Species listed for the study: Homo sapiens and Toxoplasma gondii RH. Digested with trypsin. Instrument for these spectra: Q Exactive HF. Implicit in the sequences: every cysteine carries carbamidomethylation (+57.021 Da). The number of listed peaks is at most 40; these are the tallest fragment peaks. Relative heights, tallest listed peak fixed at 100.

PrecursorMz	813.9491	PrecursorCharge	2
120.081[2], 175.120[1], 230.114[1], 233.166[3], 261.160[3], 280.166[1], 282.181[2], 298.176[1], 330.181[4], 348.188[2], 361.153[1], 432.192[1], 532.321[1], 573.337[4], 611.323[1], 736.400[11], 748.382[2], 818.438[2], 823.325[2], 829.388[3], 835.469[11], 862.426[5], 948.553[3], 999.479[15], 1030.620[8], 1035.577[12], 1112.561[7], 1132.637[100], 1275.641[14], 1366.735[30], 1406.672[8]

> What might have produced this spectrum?
LFSFPSLVYVGELR, firm, 99%

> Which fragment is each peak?
y10 1132.637
y12 1366.735
y9 1035.577
y7 835.469
y6 736.400
b3-18 330.181
y5 573.337
a2 233.166
b2 261.160
y8 948.553
imm F 120.081
y7-17 818.438
b3 348.188
y1 175.120
PSL internal 298.176
PSL-18 internal 280.166